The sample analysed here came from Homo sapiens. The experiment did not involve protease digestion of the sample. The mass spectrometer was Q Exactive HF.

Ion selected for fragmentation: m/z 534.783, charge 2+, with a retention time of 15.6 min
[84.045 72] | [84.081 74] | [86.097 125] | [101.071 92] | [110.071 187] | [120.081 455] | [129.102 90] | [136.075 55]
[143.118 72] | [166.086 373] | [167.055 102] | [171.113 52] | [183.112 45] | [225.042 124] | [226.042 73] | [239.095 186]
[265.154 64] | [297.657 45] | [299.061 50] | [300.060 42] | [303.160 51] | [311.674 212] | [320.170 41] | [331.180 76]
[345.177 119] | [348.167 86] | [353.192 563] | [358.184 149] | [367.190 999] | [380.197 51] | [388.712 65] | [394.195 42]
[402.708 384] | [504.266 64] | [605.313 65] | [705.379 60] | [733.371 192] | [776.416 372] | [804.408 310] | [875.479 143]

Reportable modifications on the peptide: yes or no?
Yes, specifically cyclisation to pyroglutamate on the N-terminus.

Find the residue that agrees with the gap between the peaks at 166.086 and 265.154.
That is a gap of 99.068, so it matches valine (V) (residue mass 99.068).

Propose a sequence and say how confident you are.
{"(-17.03)-QVHRTQAVF": "99%"}

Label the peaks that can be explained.
367.190 b6^2
120.081 immonium F
402.708 b7^2
166.086 y1
776.416 a7
804.408 b7
733.371 b6
110.071 immonium H
358.184 b6-H2O^2
101.071 immonium Q
348.167 b3
84.045 a1
143.118 int(AV-CO)
605.313 b5
504.266 b4
265.154 y2
705.379 a6
171.113 int(AV)
303.160 b5^2
183.112 a2
394.195 b7-NH3^2
320.170 a3

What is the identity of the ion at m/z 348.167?
What appears at m/z 348.167 is b3, namely the first 3 residues (QVH), charge 1+.

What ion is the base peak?
Identity of m/z 367.190: b6^2 - the first 6 residues (QVHRTQ), charge 2+.

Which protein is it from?
Cleavage stimulation factor subunit 1 (CSTF1, Q05048), residues 353 to 361.

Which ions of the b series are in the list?
b3, b4, b5, b6 and b7.